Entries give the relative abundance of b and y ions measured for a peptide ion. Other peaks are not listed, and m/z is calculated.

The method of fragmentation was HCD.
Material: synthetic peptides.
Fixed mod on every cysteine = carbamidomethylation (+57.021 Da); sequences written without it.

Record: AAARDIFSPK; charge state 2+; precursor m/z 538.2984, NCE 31
143.081 = 4 (b2)
147.113 = 15 (y1)
214.119 = 1 (b3)
243.127 = 1 (b5 2+)
244.166 = 95 (y2)
331.198 = 25 (y3)
370.220 = 3 (b4)
373.203 = 1 (b7 2+)
416.719 = 3 (b8 2+)
465.246 = 3 (b9 2+)
467.261 = 2 (y8 2+)
478.266 = 3 (y4)
485.247 = 14 (b5)
502.780 = 3 (y9 2+)
591.350 = 7 (y5)
598.331 = 12 (b6)
706.377 = 3 (y6)
745.399 = 35 (b7)
832.431 = 100 (b8)
929.484 = 1 (b9)
933.515 = 2 (y8)
1004.552 = 1 (y9)

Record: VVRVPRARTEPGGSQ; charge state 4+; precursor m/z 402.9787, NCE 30
147.076 = 15 (y1)
199.144 = 2 (b2)
234.108 = 2 (y2)
260.173 = 2 (b7 3+)
312.207 = 1 (b8 3+)
354.237 = 3 (b6 2+)
355.245 = 1 (b3)
388.904 = 27 (b10 3+)
421.254 = 4 (b11 3+)
440.262 = 32 (b12 3+)
459.269 = 100 (b13 3+)
488.279 = 85 (b14 3+)
503.946 = 1 (y14 3+)
582.852 = 3 (b10 2+)
659.889 = 5 (b12 2+)
688.399 = 14 (b13 2+)

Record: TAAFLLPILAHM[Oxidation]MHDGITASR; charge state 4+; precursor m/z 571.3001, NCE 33
173.092 = 61 (b2)
175.119 = 5 (y1)
244.129 = 23 (b3)
391.198 = 3 (b4)
428.717 = 3 (y8 2+)
434.236 = 9 (y4)
547.320 = 3 (y5)
555.945 = 66 (y15 3+)
567.755 = 5 (y10 2+)
593.640 = 13 (y16 3+)
604.341 = 14 (y6)
617.366 = 2 (b6)
636.285 = 16 (y11 2+)
671.803 = 21 (y12 2+)
680.357 = 3 (y18 3+)
719.368 = 13 (y7)
728.345 = 30 (y13 2+)
784.887 = 11 (y14 2+)
833.414 = 100 (y15 2+)
856.427 = 5 (y8)
889.956 = 14 (y16 2+)
946.498 = 7 (y17 2+)
987.468 = 6 (y9)
1134.503 = 4 (y10)
1271.562 = 3 (y11)

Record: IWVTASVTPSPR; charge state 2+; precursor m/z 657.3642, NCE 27
272.172 = 33 (y2)
300.171 = 85 (b2)
359.204 = 2 (y3)
399.239 = 14 (b3)
456.257 = 18 (y4)
458.248 = 3 (y9 2+)
500.287 = 5 (b4)
507.783 = 1 (y10 2+)
557.304 = 28 (y5)
571.324 = 4 (b5)
600.822 = 3 (y11 2+)
656.373 = 15 (y6)
658.356 = 2 (b6)
743.405 = 49 (y7)
757.424 = 1 (b7)
814.442 = 35 (y8)
858.472 = 1 (b8)
915.489 = 93 (y9)
1014.558 = 100 (y10)
1200.637 = 4 (y11)

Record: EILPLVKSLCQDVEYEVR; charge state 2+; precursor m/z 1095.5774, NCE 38
175.119 = 35 (y1)
243.134 = 75 (b2)
274.187 = 49 (y2)
356.218 = 9 (b3)
403.230 = 9 (y3)
453.271 = 5 (b4)
566.293 = 48 (y4)
695.336 = 8 (y5)
763.369 = 19 (y12 2+)
794.404 = 76 (y6)
812.904 = 7 (y13 2+)
909.431 = 38 (y7)
917.972 = 19 (y15 2+)
958.987 = 6 (b16 2+)
974.514 = 6 (y16 2+)
1037.490 = 19 (y8)
1197.521 = 52 (y9)
1310.604 = 41 (y10)
1397.637 = 100 (y11)
1525.732 = 64 (y12)
1624.800 = 10 (y13)

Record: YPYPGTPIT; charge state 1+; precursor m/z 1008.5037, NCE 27
233.150 = 1 (y2)
261.123 = 15 (b2)
330.202 = 28 (y3)
424.187 = 13 (b3)
431.250 = 6 (y4)
521.239 = 5 (b4)
578.261 = 5 (b5)
585.324 = 100 (y6)
679.309 = 48 (b6)
748.388 = 24 (y7)
776.361 = 1 (b7)
845.440 = 9 (y8)
889.445 = 19 (b8)

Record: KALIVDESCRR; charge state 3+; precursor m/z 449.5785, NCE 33
166.114 = 1 (y2 2+)
175.119 = 12 (y1)
200.139 = 3 (b2)
246.129 = 1 (y3 2+)
289.645 = 9 (y4 2+)
313.223 = 2 (b3)
331.220 = 1 (y2)
354.166 = 41 (y5 2+)
411.680 = 4 (y6 2+)
426.307 = 1 (b4)
461.214 = 17 (y7 2+)
491.251 = 1 (y3)
508.758 = 1 (b9 2+)
517.756 = 29 (y8 2+)
574.298 = 62 (y9 2+)
578.283 = 2 (y4)
586.808 = 1 (b10 2+)
609.817 = 100 (y10 2+)
640.403 = 1 (b6)
707.325 = 1 (y5)
822.352 = 1 (y6)
921.421 = 1 (y7)
1016.508 = 1 (b9)
1034.505 = 1 (y8)

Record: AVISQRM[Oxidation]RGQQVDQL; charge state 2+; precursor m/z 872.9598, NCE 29
171.113 = 2 (b2)
284.197 = 2 (b3)
375.187 = 2 (y3)
479.766 = 2 (b8 2+)
636.336 = 3 (b11 2+)
655.389 = 3 (b6)
685.870 = 4 (b12 2+)
743.383 = 100 (b13 2+)
787.394 = 3 (y7)
802.424 = 2 (b7)
807.412 = 4 (b14 2+)

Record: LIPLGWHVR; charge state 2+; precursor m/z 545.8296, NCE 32
175.119 = 4 (y1)
227.175 = 9 (b2)
274.187 = 2 (y2)
299.166 = 1 (y4 2+)
324.228 = 1 (b3)
327.677 = 3 (y5 2+)
384.219 = 7 (y6 2+)
411.246 = 5 (y3)
432.746 = 100 (y7 2+)
489.288 = 1 (y8 2+)
597.326 = 4 (y4)
654.347 = 41 (y5)
767.431 = 14 (y6)
864.484 = 48 (y7)